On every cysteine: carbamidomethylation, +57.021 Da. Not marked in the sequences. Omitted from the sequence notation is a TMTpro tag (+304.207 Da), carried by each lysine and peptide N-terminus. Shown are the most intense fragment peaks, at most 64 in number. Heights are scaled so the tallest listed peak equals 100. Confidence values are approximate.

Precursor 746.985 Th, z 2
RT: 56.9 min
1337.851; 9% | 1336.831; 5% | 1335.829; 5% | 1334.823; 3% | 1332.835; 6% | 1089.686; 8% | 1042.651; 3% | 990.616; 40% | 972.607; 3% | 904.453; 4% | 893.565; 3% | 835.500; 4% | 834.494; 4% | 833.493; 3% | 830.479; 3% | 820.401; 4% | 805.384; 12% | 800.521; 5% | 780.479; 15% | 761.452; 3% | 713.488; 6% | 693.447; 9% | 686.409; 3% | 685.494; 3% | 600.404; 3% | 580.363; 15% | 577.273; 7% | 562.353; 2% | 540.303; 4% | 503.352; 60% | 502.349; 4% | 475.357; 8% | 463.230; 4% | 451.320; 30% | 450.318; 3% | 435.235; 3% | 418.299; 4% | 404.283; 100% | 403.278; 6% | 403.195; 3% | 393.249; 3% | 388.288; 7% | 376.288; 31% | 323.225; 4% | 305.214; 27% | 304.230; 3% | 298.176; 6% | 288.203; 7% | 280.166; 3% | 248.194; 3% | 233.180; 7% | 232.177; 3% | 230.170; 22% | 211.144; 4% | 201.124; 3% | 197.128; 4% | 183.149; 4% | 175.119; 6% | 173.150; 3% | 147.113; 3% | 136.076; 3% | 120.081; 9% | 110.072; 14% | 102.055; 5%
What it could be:
1. VVPLSLEK, firm, 99%
Modifications: only the fixed ones | Molecular formula: C57[13C]14H123N11[15N]4O18 | Theoretical neutral mass: 1491.9522 Da | Intensity explained: 67% | Backbone bonds with an ion: 7 of 7 | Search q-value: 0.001 | Source protein: G protein-regulated inducer of neurite outgrowth 1 (GPRIN1, Q7Z2K8) | Location: 710-717 | Taxon: Homo sapiens | Measured neutral mass: 1491.955 Da | Order taken from the database: none
Peak assignments: {"y1": 451.32, "y2": 580.36, "y3": 693.45, "y4": 780.48, "y5": 893.57, "y6": 990.62, "y7": 1089.69, "b1": 404.28, "b2": 503.35, "b3": 600.40, "b4": 713.49, "b5": 800.52, "b7": 1042.65, "y2-18": 562.35, "y6-18": 972.61, "a1": 376.29, "a2": 475.36, "a4": 685.49, "internal-PL-28": 183.15, "internal-VP": 197.13, "internal-LS": 201.12, "internal-PL": 211.14, "internal-PLS-18": 280.17, "internal-PLS": 298.18, "internal-PLSLE": 540.30, "imm(E)": 102.06, "cleaved tag": 305.21}

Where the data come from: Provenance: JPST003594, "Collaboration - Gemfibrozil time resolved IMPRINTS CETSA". Sample source (organism): Homo sapiens. Experimental condition: strain: PC3; fraction: 17. Proteolysis: trypsin. Peptides were fragmented with HCD and the spectra were recorded on Q Exactive.